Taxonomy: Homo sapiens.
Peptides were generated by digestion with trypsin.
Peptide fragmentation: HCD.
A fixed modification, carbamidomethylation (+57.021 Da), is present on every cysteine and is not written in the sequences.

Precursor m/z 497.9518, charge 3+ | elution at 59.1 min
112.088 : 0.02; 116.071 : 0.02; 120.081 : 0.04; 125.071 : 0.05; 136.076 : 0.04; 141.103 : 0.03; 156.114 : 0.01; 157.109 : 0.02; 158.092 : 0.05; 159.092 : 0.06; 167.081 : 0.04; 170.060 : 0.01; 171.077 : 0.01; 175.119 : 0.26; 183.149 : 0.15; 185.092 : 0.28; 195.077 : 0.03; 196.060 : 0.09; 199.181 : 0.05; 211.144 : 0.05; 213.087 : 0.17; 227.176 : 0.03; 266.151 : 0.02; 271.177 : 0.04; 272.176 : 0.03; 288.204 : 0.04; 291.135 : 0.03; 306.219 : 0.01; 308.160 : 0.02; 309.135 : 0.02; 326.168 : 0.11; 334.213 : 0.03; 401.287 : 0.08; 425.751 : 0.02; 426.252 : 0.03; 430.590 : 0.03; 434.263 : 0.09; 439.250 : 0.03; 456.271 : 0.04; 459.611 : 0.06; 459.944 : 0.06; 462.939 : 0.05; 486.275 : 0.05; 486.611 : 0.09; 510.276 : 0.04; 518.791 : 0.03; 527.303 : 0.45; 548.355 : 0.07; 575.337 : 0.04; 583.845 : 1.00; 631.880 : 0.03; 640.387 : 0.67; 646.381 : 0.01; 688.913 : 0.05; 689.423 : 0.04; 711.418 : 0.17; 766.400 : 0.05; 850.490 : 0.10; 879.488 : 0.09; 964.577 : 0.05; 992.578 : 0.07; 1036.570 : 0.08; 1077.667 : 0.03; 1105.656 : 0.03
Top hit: DPILWRYFLLR
Estimated confidence: 99%
Next best: none
Modified residues: none | Error: -4.2 ppm | Cleavages seen: 10 of 10 | Protein match: F-box only protein 4 (FBXO4, Q9UKT5) | Position in protein: 95-105 | Species: Homo sapiens | Measured neutral mass: 1490.834 Da
Ions assigned: 112.088 immonium R-17, 120.081 immonium F, 136.076 immonium Y, 157.109 y1-18, 158.092 y1-17, 159.092 immonium W, 175.119 y1, 183.149 internal PI-28, 185.092 a2, 195.077 b2-18, 199.181 internal IL-28, 211.144 internal PI, 213.087 b2, 227.176 internal IL, 271.177 y2-17, 288.204 y2, 308.160 b3-18, 326.168 b3, 401.287 y3, 425.751 y6-17^2+, 434.263 y6^2+, 456.271 internal LWR, 459.611 y10^3+, 459.944 y10^3+ isotope, 518.791 y7-17^2+, 527.303 y7^2+, 548.355 y4, 575.337 y8-17^2+, 583.845 y8^2+, 631.880 y9-17^2+, 640.387 y9^2+, 688.913 y10^2+, 711.418 y5, 850.490 y6-17, 1036.570 y7-17